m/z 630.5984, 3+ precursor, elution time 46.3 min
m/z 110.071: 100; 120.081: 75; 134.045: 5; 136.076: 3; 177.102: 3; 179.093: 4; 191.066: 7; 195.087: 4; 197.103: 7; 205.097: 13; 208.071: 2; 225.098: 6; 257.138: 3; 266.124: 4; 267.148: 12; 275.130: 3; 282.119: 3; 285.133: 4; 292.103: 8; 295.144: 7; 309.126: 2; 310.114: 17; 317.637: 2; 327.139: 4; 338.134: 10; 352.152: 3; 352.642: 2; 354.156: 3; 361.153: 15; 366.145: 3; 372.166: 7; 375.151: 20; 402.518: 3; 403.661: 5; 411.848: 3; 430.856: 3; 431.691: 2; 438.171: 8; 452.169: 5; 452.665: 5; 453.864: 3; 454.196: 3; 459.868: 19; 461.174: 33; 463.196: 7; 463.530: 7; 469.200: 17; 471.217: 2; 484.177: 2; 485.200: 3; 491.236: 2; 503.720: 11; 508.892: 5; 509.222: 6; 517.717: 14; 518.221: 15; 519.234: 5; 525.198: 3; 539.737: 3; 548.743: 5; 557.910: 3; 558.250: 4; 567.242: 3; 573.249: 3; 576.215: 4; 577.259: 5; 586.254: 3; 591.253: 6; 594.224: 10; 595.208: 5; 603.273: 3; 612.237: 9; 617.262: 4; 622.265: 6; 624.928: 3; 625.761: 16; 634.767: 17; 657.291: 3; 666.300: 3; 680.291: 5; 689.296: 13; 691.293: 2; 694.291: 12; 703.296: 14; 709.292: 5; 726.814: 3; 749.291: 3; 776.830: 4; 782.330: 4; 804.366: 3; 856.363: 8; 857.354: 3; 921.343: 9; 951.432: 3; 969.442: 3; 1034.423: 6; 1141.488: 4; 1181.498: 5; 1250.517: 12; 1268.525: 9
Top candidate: DGHQSSHGDIFSHFFGD
Probability: 99%
Other candidates: none close
Modified residues: none; Monoisotopic mass: 1888.7765 Da; Error: -1.6 ppm; Explained intensity: 74%; Protein match: DnaJ homolog subfamily B member 11 (DNAJB11, Q9UBS4); Residues: 96-112; Order taken from the database: D1-G2
Peaks accounted for:
110.071 imm(H)
120.081 imm(F)
134.045 y1
177.102 int. FG-CO
191.066 y2
195.087 int. GH
197.103 int. SH-CO
205.097 int. FG
225.098 int. SH
257.138 int. HF-CO
266.124 int. HQ
267.148 int. FF-CO
282.119 a3
285.133 int. HF
292.103 b3-H2O
295.144 int. FF
310.114 b3
338.134 y3
354.156 int. FSH-H2O
366.145 b7-H2O^2
372.166 int. FSH
375.151 b7^2
403.661 b8^2
438.171 b4
452.169 b9-H2O^2
452.665 b9-NH3^2
461.174 b9^2
485.200 y4
517.717 b10^2
518.221 b10^2 iso1
519.234 int. FSHF
525.198 b5
573.249 y15^3
591.253 b11^2
594.224 b6-H2O
595.208 b6-NH3
612.237 b6
622.265 y5
624.928 p-NH3^3
625.761 b12-H2O^2
634.767 b12^2
694.291 b13-H2O^2
703.296 b13^2
709.292 y6
726.814 y13^2
749.291 b7
776.830 b14^2
782.330 y14-NH3^2
856.363 y7
921.343 b9
951.432 y8-H2O
969.442 y8
1034.423 b10
1141.488 y10
1181.498 b11
1250.517 b12-H2O
1268.525 b12

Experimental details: The sample analysed here came from Homo sapiens. Fragmentation: HCD.